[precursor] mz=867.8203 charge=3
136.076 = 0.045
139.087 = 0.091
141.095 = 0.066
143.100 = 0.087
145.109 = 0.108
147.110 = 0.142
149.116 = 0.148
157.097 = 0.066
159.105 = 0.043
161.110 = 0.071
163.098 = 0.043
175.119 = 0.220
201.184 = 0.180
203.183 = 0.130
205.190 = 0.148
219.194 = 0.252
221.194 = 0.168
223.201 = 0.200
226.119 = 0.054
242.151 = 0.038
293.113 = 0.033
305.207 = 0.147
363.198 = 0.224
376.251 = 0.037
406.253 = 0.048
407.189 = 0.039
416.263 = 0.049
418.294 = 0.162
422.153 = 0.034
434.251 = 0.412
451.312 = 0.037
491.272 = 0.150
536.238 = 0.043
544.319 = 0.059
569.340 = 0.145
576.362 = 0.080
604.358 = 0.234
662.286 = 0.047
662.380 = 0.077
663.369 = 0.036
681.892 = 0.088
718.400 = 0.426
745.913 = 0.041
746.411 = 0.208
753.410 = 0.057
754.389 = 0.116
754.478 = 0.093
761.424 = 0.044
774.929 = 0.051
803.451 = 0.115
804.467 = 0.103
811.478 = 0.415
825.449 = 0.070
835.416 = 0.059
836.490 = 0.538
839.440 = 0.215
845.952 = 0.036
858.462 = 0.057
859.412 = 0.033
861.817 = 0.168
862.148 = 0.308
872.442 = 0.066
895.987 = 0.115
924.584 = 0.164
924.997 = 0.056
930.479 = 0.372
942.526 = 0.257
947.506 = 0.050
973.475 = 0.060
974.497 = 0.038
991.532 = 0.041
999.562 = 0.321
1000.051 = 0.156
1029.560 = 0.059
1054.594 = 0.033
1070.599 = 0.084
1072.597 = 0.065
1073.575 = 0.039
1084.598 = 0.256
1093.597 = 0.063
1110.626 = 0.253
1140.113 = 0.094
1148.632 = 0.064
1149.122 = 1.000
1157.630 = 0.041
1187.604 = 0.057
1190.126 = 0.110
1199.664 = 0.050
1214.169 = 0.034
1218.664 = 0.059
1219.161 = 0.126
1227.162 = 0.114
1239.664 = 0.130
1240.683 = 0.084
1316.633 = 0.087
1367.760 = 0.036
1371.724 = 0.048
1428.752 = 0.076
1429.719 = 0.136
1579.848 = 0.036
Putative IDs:
* (+304.21)-EGINPDK(+304.21)EGEIGPIQQIR, 99%
Molecular formula: C99[13C]14H189N31[15N]2O36
Calculated mass: 2600.4383 Da
Precursor mass error: +0.3 ppm
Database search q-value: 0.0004
Peak identities: y1 = 175.119 | internal-IQ = 242.151 | a1 = 406.253 | y3 = 416.263 | b1 = 434.251 | b2 = 491.272 | y4 = 544.319 | a3 = 576.362 | b3 = 604.358 | b7++ = 681.892 | b4 = 718.400 | b8++ = 746.411 | b9++ = 774.929 | y7 = 811.478 | y12++ = 836.490 | b10++ = 839.440 | p-H2O+++ = 861.817 | p-NH3+++ = 862.148 | b11++ = 895.987 | b6 = 930.479 | y14++ = 942.526 | y15++ = 999.562 | b14++ = 1029.560 | y17++ = 1084.598 | b15++ = 1093.597 | y10 = 1110.626 | b16-H2O++ = 1148.632 | b16-NH3++ = 1149.122 | b16++ = 1157.630 | b17++ = 1214.169 | y11 = 1239.664

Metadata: Sample organism: Phaeodactylum tricornutum. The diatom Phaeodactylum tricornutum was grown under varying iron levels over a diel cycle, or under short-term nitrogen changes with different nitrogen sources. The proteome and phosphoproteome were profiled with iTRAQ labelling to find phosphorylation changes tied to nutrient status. Protein digestion was performed with trypsin. These spectra were measured on LTQ Orbitrap Velos.